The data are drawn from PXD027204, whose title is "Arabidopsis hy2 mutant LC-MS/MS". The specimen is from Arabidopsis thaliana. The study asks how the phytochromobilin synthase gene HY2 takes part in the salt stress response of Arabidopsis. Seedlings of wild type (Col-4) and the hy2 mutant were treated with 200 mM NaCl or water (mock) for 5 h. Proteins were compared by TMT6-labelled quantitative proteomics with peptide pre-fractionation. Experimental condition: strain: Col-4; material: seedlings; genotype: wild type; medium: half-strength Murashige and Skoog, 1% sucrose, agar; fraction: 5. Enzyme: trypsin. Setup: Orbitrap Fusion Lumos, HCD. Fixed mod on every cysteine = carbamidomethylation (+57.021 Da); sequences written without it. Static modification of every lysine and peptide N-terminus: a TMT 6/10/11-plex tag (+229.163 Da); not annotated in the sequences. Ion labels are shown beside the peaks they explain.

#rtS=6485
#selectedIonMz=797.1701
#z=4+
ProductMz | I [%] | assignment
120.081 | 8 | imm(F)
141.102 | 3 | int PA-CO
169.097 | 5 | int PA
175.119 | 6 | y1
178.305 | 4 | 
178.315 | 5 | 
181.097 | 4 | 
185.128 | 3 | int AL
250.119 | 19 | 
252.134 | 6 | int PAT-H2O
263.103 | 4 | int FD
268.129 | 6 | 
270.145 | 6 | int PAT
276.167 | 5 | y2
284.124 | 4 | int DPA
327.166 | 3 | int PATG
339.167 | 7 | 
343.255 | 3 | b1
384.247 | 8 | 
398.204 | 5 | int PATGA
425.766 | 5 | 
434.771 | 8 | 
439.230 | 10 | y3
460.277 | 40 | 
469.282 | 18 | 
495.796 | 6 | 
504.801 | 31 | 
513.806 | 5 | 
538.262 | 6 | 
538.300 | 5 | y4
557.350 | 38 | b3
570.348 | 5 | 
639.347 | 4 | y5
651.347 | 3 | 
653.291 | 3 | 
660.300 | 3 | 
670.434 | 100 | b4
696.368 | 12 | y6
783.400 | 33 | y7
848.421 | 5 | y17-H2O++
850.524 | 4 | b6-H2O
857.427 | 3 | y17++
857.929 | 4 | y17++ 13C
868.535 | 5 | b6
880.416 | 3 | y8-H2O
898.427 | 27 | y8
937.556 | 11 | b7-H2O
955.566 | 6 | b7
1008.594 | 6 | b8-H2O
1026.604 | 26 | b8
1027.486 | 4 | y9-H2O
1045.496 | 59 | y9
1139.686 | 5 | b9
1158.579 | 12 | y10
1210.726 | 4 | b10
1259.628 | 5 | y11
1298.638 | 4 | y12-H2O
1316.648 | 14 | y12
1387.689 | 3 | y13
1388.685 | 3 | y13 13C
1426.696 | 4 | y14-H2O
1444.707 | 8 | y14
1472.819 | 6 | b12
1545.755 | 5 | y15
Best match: IVDIPTSALAFDPATGAGTIFDSGTVYTR (confident)
Mods: only the fixed ones
Formula: C141[13C]4H226N33[15N]O46
Calculated monoisotopic mass: 3184.6495 Da
Share of listed intensity explained: 73%